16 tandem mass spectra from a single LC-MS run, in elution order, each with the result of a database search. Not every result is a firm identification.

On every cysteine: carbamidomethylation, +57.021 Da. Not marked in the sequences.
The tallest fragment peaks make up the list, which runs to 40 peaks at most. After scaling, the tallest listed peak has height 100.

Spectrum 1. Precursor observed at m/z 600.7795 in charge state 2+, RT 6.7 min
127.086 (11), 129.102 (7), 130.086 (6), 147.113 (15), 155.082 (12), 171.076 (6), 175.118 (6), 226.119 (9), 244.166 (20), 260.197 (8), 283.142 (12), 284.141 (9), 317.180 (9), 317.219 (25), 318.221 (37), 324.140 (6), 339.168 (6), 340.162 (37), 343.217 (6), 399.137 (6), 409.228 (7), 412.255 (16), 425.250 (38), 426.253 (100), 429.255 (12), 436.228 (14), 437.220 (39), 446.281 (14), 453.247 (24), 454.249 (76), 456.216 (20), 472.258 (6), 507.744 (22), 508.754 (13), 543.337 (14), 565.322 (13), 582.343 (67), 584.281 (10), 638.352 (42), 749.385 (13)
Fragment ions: y1 147.11; y2 244.17; y4 412.26; y6 638.35; y1-H2O 129.10; y1-NH3 130.09; y7-NH3 749.39
Shortlist:
#1 EASM[+15.9949]QPEPAPK, 0.90
Modifications: oxidation on M4
Elemental formula: C50H81N13O19S
Precursor mass error: -4.0 ppm
Cleavages seen: 4 of 10
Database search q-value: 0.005

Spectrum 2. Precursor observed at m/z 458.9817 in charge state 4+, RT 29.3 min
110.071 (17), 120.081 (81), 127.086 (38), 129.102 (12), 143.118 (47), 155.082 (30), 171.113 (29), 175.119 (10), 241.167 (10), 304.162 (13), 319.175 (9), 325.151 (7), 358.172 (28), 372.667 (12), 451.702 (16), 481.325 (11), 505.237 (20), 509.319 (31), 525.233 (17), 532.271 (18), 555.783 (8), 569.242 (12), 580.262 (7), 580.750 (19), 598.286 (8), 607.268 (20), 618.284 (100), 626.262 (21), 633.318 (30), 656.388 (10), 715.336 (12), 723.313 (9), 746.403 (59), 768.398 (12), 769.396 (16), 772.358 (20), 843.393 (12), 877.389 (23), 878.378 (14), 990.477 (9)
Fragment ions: y1 175.12; y2 304.16; y5 607.27; y6++ 372.67; y8++ 451.70; y9++ 525.23; b5 509.32; b6 656.39; y10-H2O++ 580.26; y10-NH3++ 580.75; a2 129.10; a5 481.33; imm(H) 110.07; imm(F) 120.08
Shortlist:
#1 GVRPVFQFGTHSESER, 0.99
Modifications: none
Elemental formula: C80H121N25O25
Precursor mass error: +0.6 ppm
Cleavages seen: 8 of 15
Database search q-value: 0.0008

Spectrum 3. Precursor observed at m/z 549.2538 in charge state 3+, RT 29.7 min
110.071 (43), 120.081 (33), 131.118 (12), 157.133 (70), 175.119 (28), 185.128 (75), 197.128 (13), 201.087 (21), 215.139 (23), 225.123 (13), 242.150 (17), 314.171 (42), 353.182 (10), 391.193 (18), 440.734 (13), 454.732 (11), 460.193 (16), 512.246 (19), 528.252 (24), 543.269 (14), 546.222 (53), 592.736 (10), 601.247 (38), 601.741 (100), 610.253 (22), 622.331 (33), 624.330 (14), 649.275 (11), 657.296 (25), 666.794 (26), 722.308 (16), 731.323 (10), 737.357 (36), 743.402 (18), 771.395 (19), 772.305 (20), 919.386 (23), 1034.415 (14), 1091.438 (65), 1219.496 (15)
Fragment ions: y1 175.12; y3 391.19; y4 528.25; y5 657.30; y7 919.39; y8 1034.42; y9 1091.44; y9++ 546.22; y10 1219.50; y10++ 610.25; y11++ 666.79; b2 185.13; b3 314.17; y10-H2O++ 601.25; y10-NH3++ 601.74; y12-H2O++ 722.31; a2 157.13; internal AE 201.09; internal LQ 242.15; imm(H) 110.07; imm(F) 120.08
Shortlist:
#1 LAELQGDFDEHTDR, 0.99
Modifications: none
Elemental formula: C69H104N20O27
Precursor mass error: +1.0 ppm
Cleavages seen: 10 of 13
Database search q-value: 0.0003

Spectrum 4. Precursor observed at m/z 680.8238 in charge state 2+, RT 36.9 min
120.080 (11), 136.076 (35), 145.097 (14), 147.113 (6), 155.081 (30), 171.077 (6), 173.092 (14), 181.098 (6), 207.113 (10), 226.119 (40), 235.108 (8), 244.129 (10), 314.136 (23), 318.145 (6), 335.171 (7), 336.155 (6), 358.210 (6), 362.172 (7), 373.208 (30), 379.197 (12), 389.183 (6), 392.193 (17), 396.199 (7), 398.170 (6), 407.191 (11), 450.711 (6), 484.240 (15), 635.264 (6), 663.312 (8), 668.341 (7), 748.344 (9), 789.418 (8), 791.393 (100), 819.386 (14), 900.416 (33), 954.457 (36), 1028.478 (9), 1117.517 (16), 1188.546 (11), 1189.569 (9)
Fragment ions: y1 147.11; y3 373.21; y7 791.39; y7++ 396.20; y8 954.46; y9 1117.52; y10 1188.55; b2 173.09; b3 244.13; b4 407.19; b2-H2O 155.08; b3-H2O 226.12; b4-H2O 389.18; a2 145.10; a4 379.20; internal AY-CO 207.11; internal AY 235.11; internal TAY-H2O 318.15; internal TAY 336.16; internal AYY 398.17; imm(F) 120.08; imm(Y) 136.08
Shortlist:
#1 ATAYYPSSFPEK, 0.99
Modifications: none
Elemental formula: C64H89N13O20
Precursor mass error: -1.2 ppm
Cleavages seen: 6 of 11
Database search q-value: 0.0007

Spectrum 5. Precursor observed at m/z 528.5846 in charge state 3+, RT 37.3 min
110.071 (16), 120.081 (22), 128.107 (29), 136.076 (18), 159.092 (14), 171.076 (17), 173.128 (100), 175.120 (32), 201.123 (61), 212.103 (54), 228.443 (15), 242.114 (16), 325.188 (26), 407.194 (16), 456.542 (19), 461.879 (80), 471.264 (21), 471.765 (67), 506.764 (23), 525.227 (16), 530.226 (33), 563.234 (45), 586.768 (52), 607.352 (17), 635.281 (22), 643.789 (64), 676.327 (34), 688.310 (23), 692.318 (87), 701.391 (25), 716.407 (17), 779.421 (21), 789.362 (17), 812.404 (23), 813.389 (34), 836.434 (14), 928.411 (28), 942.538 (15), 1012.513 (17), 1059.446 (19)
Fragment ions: y1 175.12; y5 563.23; y6 676.33; y7 813.39; y7++ 407.19; y8 928.41; y9 1059.45; y9++ 530.23; y10++ 586.77; y11++ 643.79; y12++ 692.32; y12+++ 461.88; b2 201.12; y11-NH3++ 635.28; a2 173.13; internal PN 212.10; internal PNL 325.19; imm(H) 110.07
Shortlist:
#1 VTPNLMDHLCGNGR, 0.99
Modifications: only the fixed ones
Elemental formula: C64H106N22O21S2
Precursor mass error: -1.6 ppm
Cleavages seen: 9 of 13
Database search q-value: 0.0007
Further peaks fit a co-eluting peptide: MRPSTDTLTVTVENSHGLR (4+), giving b6 688.31; b7 789.36; y7 812.40; y9 1012.51

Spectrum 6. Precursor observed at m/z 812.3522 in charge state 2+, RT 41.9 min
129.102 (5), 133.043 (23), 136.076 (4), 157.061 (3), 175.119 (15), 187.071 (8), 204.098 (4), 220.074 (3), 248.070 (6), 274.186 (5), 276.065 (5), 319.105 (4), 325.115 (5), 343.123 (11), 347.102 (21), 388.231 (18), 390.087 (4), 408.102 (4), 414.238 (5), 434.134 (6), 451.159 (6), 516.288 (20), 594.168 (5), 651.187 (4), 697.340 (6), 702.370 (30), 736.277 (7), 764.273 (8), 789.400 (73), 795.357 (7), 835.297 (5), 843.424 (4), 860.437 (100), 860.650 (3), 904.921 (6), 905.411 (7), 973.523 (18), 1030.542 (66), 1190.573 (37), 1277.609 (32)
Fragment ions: y1 175.12; y2 274.19; y3 388.23; y4 516.29; y5 702.37; y6 789.40; y7 860.44; y8 973.52; y9 1030.54; y10 1190.57; y11 1277.61; b2 187.07; b3 347.10; b4 434.13; b5 594.17; b6 651.19; b7 764.27; a3 319.11; a7 736.28; internal CS-CO 220.07; internal CS 248.07; internal DC 276.07; internal CSC-H2O 390.09; internal CSC 408.10; imm(C(cam)) 133.04
Shortlist:
#1 ADCSCGLASWQNVR, 0.99
Modifications: only the fixed ones
Elemental formula: C65H102N22O23S2
Precursor mass error: -1.9 ppm
Cleavages seen: 12 of 13
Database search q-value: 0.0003

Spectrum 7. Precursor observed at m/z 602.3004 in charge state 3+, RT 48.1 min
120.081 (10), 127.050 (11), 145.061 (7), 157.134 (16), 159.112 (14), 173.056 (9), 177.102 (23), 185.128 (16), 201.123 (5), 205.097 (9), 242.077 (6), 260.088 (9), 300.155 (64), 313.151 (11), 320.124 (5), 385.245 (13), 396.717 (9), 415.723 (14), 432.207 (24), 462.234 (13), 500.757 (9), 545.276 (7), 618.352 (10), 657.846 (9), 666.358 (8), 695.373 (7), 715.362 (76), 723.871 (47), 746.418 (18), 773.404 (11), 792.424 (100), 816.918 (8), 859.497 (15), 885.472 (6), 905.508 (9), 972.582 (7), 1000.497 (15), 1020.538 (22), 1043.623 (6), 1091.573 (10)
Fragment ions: y5 618.35; y6 746.42; y7 859.50; y8 972.58; y9 1043.62; y11++ 666.36; y12++ 723.87; y13++ 773.40; y14++ 816.92; b2 173.06; b3 260.09; y11-NH3++ 657.85; y12-NH3++ 715.36; b3-H2O 242.08; a2 145.06
Shortlist:
#1 GDSVDQCALIQSIRDK, 0.99
Modifications: only the fixed ones
Elemental formula: C73H125N23O28S
Precursor mass error: +0.5 ppm
Cleavages seen: 9 of 15
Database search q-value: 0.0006
Further peaks fit a co-eluting peptide: LADLPGNYITK (2+), giving b2 185.13; b3 300.16; y6 695.37; y7 792.42; y8 905.51; y9 1020.54; y10 1091.57

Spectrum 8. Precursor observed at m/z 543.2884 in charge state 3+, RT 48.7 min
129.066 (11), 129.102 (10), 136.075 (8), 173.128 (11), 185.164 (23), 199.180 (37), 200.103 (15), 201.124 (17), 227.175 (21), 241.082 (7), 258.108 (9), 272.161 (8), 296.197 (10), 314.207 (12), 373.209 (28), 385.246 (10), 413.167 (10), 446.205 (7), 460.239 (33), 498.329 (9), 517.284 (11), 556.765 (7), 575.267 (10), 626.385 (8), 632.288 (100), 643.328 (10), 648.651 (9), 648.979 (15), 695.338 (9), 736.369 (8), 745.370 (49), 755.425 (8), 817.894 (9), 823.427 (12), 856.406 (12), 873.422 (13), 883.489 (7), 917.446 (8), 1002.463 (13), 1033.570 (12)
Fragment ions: y3 373.21; y4 460.24; y5 575.27; y6 632.29; y7 745.37; y8 873.42; y9 1002.46; b2 227.18; b3 314.21; b5 498.33; b6 626.39; b7 755.43; b8 883.49; y1-H2O 129.10; y8-NH3 856.41; y10-H2O++ 556.77; b3-H2O 296.20; a2 199.18; internal LS-CO 173.13; internal AQ 200.10; internal LS 201.12; internal QE 258.11; internal SLA 272.16; internal LSLA 385.25
Shortlist:
#1 ILSLAQEQIGDSPEK, 0.99
Modifications: none
Elemental formula: C70H118N18O26
Precursor mass error: -1.9 ppm
Cleavages seen: 10 of 14
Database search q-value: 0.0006

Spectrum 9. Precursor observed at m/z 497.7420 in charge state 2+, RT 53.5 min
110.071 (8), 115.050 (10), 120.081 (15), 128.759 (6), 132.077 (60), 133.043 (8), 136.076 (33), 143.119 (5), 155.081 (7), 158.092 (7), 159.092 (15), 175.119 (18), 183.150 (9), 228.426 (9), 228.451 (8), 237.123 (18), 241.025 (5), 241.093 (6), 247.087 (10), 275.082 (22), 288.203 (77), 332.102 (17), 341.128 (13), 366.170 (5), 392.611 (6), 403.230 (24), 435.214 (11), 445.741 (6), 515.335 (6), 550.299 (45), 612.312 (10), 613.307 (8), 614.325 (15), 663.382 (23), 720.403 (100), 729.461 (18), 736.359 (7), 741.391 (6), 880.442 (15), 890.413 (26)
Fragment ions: y1 175.12; y2 288.20; y3 403.23; y4 550.30; y5 663.38; y6 720.40; y7 880.44; b2 275.08; b3 332.10; y1-NH3 158.09; a2 247.09; imm(F) 120.08; imm(C(cam)) 133.04
Shortlist:
#1 NCGLFDLR, 0.99
Modifications: only the fixed ones
Elemental formula: C42H67N13O13S
Precursor mass error: -0.8 ppm
Cleavages seen: 7 of 7
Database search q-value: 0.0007

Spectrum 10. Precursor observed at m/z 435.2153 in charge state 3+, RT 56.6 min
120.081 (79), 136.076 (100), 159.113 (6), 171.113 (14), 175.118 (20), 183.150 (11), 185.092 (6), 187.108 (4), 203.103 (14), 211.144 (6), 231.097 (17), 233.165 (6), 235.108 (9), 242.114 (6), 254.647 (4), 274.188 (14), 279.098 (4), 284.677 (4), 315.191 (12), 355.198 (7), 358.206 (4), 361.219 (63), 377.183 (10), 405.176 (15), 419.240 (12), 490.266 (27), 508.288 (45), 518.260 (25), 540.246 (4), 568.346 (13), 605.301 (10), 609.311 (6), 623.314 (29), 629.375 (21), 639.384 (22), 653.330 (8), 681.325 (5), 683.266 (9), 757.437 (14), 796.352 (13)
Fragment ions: y1 175.12; y2 274.19; y3 361.22; y4 508.29; y4++ 254.65; y5 623.31; b2 211.14; b4 355.20; b5 518.26; b6 681.33; b7 796.35; y5-H2O 605.30; a2 183.15; a5 490.27; a6 653.33; internal SV-CO 159.11; internal PS 185.09; internal SV 187.11; internal FS 235.11; internal PSG 242.11; internal YD 279.10; internal PSGY 405.18; internal PSGYYD 683.27; imm(F) 120.08; imm(Y) 136.08
Shortlist:
#1 LPSGYYDFSVR, 0.99
Modifications: none
Elemental formula: C61H86N14O18
Precursor mass error: -0.3 ppm
Cleavages seen: 8 of 10
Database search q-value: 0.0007

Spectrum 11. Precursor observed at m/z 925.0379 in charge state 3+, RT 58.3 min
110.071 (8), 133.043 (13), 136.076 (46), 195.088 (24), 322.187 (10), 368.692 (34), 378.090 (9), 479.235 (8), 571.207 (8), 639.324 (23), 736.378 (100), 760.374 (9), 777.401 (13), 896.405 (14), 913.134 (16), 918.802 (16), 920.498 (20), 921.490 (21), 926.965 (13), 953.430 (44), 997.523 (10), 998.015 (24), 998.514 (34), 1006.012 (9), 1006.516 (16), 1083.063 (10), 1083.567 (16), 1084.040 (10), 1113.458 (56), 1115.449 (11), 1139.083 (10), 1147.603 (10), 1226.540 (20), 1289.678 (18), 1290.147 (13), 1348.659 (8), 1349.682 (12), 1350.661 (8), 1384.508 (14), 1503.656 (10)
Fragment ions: y2 322.19; y5 639.32; y6 736.38; y6++ 368.69; y7 896.41; y8 953.43; y9 1113.46; y10 1226.54; y13 1503.66; internal CGC 378.09; imm(C(cam)) 133.04; imm(Y) 136.08
Shortlist:
#1 NPCSYGCSNTEGGYLCGCPPGYFR, 0.90
Modifications: only the fixed ones
Elemental formula: C116H165N33O39S4
Precursor mass error: +3.4 ppm
Cleavages seen: 8 of 23
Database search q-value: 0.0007

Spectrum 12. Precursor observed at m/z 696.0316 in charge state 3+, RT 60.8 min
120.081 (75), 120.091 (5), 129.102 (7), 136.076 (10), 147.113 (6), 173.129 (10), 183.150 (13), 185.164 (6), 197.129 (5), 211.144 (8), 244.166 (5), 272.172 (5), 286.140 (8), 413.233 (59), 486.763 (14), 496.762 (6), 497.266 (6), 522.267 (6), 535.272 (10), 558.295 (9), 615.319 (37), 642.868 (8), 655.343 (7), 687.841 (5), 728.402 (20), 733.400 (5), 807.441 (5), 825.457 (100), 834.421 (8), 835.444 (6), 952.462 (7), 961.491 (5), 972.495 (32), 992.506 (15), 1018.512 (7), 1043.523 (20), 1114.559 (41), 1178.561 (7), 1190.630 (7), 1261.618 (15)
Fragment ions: y2 272.17; y5 558.30; y6 615.32; y7 728.40; y8 825.46; y8++ 413.23; y9++ 486.76; b8 972.50; b9 1043.52; b9++ 522.27; b10 1114.56; b11 1261.62; y8-H2O 807.44; internal PL-CO 183.15; internal PL 211.14; imm(F) 120.08
Shortlist:
#1 KLLETEEEAAFPLGNATPR, 0.90
Modifications: none
Elemental formula: C92H148N24O31
Precursor mass error: -0.6 ppm
Cleavages seen: 8 of 18
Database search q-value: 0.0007

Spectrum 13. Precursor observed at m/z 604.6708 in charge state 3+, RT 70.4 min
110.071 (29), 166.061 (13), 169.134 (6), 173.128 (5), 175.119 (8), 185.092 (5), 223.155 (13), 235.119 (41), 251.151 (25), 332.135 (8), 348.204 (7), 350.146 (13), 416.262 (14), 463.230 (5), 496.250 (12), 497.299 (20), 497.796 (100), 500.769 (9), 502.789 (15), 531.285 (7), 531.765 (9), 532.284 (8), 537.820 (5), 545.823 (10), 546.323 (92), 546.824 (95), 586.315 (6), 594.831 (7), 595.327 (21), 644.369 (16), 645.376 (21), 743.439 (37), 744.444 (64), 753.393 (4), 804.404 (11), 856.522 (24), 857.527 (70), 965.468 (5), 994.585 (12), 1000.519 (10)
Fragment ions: y7 804.40; y9 1000.52; y9++ 500.77; b6 586.32
Shortlist:
#1 LLQSSGLLPVAQQVCAK, 0.60
#2 anything else, 0.40

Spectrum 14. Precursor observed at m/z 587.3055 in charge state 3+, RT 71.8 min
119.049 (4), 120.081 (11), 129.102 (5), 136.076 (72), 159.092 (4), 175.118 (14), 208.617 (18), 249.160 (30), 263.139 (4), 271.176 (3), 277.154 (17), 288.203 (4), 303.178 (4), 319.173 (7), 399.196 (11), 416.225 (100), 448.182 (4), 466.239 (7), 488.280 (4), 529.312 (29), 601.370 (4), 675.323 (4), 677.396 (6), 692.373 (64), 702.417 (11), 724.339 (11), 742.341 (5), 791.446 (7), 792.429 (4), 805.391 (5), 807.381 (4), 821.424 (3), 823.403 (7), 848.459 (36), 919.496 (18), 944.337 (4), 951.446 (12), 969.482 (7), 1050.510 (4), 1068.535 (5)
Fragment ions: y1 175.12; y3 319.17; y4 416.23; y4++ 208.62; y5 529.31; y6 692.37; y7 791.45; y8 848.46; y9 919.50; b2 277.15; b7 742.34; b11 1068.54; y4-NH3 399.20; b7-H2O 724.34; b8-H2O 823.40; b10-H2O 951.45; a2 249.16; internal VY 263.14; imm(Y) 136.08
Shortlist:
#1 YLYGTGSVAGVYLPGSR, 0.99
Modifications: none
Elemental formula: C81H122N20O24
Precursor mass error: +0.3 ppm
Cleavages seen: 10 of 16
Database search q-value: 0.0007

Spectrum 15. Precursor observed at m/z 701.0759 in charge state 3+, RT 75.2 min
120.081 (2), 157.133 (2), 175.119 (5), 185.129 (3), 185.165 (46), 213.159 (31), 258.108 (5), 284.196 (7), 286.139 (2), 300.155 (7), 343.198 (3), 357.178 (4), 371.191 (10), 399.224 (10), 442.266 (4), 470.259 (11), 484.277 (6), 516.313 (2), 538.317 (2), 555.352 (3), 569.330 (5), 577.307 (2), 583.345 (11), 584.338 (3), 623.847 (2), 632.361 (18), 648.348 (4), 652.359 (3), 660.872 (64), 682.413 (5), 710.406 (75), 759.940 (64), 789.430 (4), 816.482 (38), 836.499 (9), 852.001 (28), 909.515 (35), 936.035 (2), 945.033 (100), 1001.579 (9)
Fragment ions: y1 175.12; y8 836.50; y12++ 632.36; y13++ 660.87; y14++ 710.41; y15++ 759.94; y16++ 816.48; y17++ 852.00; y18++ 909.52; y19++ 945.03; y20++ 1001.58; b2 213.16; b3 284.20; b4 399.22; b5 470.26; b6 583.35; b7 682.41; y12-NH3++ 623.85; y13-NH3++ 652.36; y19-H2O++ 936.04; a2 185.17; a5 442.27; a6 555.35; internal LA-CO 157.13; internal LA 185.13; internal ADA 258.11; internal LAD 300.16; internal LADA 371.19
Shortlist:
#1 VLADALVVGPSSRPPPGLSLR, 0.99
Modifications: none
Elemental formula: C94H161N27O27
Precursor mass error: +0.2 ppm
Cleavages seen: 11 of 20
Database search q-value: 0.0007

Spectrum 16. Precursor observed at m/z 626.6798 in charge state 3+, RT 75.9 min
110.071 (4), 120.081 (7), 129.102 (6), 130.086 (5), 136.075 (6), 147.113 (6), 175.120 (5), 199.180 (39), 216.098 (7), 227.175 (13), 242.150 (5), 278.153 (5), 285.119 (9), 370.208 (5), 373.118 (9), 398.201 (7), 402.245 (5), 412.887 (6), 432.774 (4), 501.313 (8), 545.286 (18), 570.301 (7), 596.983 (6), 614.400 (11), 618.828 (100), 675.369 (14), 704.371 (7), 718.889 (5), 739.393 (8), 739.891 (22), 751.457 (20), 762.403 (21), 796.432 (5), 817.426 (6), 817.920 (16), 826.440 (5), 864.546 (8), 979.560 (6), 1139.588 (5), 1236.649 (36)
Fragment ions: y1 175.12; y3 402.25; y4 501.31; y5 614.40; y6 751.46; y7 864.55; y7++ 432.77; y8 979.56; y9 1139.59; y9++ 570.30; y10 1236.65; y10++ 618.83; y11++ 675.37; y12++ 718.89; y13++ 762.40; y14++ 826.44; b2 227.18; y14-H2O++ 817.43; y14-NH3++ 817.92; a2 199.18; internal QS 216.10; internal LQ 242.15; internal PCD 373.12; imm(H) 110.07
Shortlist:
#1 LLQSSLPCDIHLVNLR, 0.99
Modifications: only the fixed ones
Elemental formula: C82H140N24O24S
Precursor mass error: -0.9 ppm
Cleavages seen: 13 of 15
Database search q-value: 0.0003

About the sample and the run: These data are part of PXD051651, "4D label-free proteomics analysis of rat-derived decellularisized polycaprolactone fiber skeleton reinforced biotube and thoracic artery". In terms of species, the sample is from Rattus norvegicus. The study profiles the proteins in two decellularized rat-derived scaffolds to judge their capacity to induce vascular regeneration as vascular grafts. It compares a decellularized polycaprolactone fiber skeleton reinforced biotube with decellularized thoracic artery using label-free proteomics. Protein cleavage by trypsin. Measured on Orbitrap Fusion (HCD).